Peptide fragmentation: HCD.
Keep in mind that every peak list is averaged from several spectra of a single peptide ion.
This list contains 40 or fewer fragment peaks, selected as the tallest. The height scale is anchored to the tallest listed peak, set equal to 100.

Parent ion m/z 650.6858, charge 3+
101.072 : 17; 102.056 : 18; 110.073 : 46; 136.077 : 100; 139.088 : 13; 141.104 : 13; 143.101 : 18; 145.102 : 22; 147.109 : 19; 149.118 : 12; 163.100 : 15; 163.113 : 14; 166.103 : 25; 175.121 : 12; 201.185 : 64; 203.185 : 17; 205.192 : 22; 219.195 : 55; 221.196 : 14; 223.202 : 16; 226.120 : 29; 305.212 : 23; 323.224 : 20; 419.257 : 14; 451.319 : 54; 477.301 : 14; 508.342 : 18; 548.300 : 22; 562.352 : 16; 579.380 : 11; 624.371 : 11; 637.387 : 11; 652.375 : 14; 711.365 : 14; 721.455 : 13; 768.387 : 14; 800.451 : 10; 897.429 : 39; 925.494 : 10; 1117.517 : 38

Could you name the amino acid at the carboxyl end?
Lysine, written K.

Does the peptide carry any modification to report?
Affirmative: an iTRAQ 8-plex tag on the N-terminus and an iTRAQ 8-plex tag on K12.

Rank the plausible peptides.
[iTRAQ8plex]-TAFETAPQYEGK[iTRAQ8plex]
Assignment confidence: confident, 99%

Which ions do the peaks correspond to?
451.319 is y1, 508.342 is y2, 637.387 is y3, 800.451 is y4, 477.301 is b2, 624.371 is b3, 925.494 is b6, 101.072 is Q immonium, 102.056 is E immonium, 136.077 is Y immonium, 305.212 is cleaved tag

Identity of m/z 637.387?
What appears at m/z 637.387 is y3, namely the last 3 residues (EGK), charge 1+.

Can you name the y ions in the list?
y1, y2, y3 and y4.

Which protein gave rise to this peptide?
Ketol-acid reductoisomerase (NADP(+)) (ilvC, P05793), residues 337 to 348.